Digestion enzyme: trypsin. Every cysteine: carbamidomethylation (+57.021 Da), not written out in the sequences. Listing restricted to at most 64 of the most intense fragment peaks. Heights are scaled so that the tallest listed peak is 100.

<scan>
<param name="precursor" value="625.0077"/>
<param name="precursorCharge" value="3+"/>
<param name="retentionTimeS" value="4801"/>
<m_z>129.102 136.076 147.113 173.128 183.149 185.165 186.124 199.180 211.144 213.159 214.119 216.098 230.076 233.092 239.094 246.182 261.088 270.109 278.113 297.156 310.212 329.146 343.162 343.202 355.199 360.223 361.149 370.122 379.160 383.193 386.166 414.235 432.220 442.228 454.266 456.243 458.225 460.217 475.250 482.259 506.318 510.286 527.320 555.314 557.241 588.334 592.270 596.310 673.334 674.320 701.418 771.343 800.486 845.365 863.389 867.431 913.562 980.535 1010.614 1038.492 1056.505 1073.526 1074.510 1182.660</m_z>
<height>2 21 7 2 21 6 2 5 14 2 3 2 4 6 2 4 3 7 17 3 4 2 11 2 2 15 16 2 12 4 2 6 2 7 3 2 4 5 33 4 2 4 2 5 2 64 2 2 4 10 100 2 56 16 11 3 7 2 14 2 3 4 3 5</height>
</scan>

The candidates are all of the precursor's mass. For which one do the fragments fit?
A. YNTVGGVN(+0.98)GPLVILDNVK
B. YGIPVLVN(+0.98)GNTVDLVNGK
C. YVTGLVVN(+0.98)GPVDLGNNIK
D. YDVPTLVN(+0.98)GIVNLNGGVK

The answer is A.

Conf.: very strong, 98%
Peak annotations: y6 = 701.418, y5 = 588.334, y7 = 800.486, y4 = 475.250, immonium Y = 136.076, int PL-CO = 183.149, b2 = 278.113, b3-H2O = 361.149, y3 = 360.223, y9 = 1010.614, int PL = 211.144, b3 = 379.160, int LDN = 343.162, b9 = 863.389, b7-NH3 = 674.320, int LDNV = 442.228, int N(+0.98)GP = 270.109, y1 = 147.113, y8 = 913.562, int LV-CO = 185.165, y11 = 1182.660, b4-H2O = 460.217, int DN = 230.076, b11 = 1073.526, y4-NH3 = 458.225, int PLV = 310.212, b7-H2O = 673.334, int N(+0.98)GPL = 383.193, y2 = 246.182, int NV = 214.119, b2-NH3 = 261.088, b11-NH3 = 1056.505, int NV-CO = 186.124, int NT = 216.098, y1-H2O = 129.102, b6 = 592.270, int ILDN = 456.243, int DNV = 329.146, int LV = 213.159